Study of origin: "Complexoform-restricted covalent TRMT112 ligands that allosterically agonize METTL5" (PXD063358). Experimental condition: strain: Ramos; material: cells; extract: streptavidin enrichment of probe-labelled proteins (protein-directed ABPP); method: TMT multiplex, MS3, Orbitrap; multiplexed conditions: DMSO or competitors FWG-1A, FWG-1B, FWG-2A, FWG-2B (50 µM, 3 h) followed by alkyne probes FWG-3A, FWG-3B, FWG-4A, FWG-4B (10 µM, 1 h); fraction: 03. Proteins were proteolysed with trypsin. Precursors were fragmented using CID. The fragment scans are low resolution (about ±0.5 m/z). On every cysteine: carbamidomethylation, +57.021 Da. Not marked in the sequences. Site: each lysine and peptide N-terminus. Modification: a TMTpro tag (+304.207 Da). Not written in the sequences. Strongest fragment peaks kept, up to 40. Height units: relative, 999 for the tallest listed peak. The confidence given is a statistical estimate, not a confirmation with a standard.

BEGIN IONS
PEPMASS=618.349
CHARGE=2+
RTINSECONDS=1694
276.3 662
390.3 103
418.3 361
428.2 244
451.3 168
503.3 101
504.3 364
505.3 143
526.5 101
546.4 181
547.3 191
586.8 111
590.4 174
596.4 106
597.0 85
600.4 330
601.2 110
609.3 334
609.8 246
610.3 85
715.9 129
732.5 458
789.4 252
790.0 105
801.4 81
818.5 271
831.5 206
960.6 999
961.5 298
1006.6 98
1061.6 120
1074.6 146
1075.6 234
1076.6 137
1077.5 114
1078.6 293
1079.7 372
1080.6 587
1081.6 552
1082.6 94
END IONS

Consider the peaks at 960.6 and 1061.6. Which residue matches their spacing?
It works out to 101.0, which fits threonine (T) (residue mass 101.0).

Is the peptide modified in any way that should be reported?
No modification to report.

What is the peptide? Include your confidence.
IQGEVETR, 0.99

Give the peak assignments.
y2	276.3
a1	390.3
b1	418.3
y4	504.3
y4 isotope	505.3
b2	546.4
parent-18^2	609.3
b4	732.5
y7-17	801.4
y7	818.5
b5	831.5
b6	960.6
b6 isotope	961.5
b7	1061.6